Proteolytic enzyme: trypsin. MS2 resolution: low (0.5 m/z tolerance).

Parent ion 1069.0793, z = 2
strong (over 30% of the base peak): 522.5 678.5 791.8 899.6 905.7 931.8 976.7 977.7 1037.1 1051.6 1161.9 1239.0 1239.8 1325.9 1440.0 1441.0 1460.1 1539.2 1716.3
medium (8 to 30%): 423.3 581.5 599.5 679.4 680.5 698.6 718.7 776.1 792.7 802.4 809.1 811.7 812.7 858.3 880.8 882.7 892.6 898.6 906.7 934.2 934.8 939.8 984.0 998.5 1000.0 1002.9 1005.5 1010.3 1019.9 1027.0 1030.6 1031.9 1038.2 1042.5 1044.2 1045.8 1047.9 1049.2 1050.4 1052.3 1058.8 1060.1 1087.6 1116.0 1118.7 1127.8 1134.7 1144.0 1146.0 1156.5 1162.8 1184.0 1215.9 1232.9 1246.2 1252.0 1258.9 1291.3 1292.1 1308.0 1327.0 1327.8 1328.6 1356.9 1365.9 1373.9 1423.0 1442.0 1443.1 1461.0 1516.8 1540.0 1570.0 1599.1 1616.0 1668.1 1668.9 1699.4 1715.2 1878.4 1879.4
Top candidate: ELVQQ(deam)VNSYVANLGVVYIK (possible, 50%); ELVQ(deam)QVNSYVANLGVVYIK (unlikely, 25%); ELVQQVN(deam)SYVANLGVVYIK (unlikely, 20%)
Precursor neutral mass: 2136.144 Da
Annotated peaks under the best match: 423.3: y3; 522.5: y4; 678.5: y6; 791.8: y7; 905.7: y8; 976.7: y9; 1239.0: y11; 1325.9: y12; 1440.0: y13; 1539.2: y14; 1668.1: y15; 599.5: b5; 698.6: b6; 812.7: b7; 899.6: b8; 1161.9: b10; 1232.9: b11; 1460.1: b13; 1516.8: b14; 1616.0: b15; 1715.2: b16; 1058.8: y10-NH3; 581.5: b5-H2O; 680.5: b6-H2O; 882.7: b8-NH3; 1599.1: b15-NH3; 1060.1: p-H2O++; 679.4: y6 isotope; 792.7: y7 isotope; 906.7: y8 isotope; 977.7: y9 isotope; 1162.8: b10 isotope; 1327.0: y12 isotope; 1441.0: y13 isotope; 1461.0: b13 isotope; 1540.0: y14 isotope; 1668.9: y15 isotope; 1716.3: b16 isotope